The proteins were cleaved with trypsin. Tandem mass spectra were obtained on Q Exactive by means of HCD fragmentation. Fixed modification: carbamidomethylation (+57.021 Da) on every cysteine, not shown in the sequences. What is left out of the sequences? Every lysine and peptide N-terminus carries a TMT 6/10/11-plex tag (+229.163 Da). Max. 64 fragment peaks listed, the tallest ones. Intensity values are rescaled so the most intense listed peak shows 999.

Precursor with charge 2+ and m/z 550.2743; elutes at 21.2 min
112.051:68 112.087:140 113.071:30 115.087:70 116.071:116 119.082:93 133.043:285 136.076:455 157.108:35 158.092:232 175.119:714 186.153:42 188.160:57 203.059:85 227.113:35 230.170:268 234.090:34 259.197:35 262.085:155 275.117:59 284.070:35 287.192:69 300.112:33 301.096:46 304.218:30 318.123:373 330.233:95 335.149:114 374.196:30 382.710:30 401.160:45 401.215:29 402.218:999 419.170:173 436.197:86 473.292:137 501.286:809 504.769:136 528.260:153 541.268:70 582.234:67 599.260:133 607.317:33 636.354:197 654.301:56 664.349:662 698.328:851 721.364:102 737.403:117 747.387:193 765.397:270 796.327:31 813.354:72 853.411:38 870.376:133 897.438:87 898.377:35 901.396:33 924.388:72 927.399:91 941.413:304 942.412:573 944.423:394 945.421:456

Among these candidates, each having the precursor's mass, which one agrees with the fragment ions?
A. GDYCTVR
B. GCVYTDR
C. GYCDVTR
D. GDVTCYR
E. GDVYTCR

Option: E; peptide: GDVYTCR. Tally of matched b and y ions: 5 for A, 3 for B, 3 for C, 7 for D and 11 for E.

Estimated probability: 99%
Fragment annotation: b2 (402.218), y5 (698.328), b3 (501.286), y1 (175.119), b4 (664.349), immonium Y (136.076), y2-NH3 (318.123), immonium C(cam) (133.043), b5 (765.397), cleaved tag (230.170), y1-NH3 (158.092), a4 (636.354), b5-H2O (747.387), y3-NH3 (419.170), int TC (262.085), immonium R-NH3 (112.087), a3 (473.292), y4 (599.260), a5 (737.403), y2 (335.149), y3 (436.197), y6 (813.354), p-H2O^2 (541.268), b1 (287.192), y4-NH3 (582.234), y1-H2O (157.108), a1 (259.197), int TC-CO (234.090), y6-NH3 (796.327)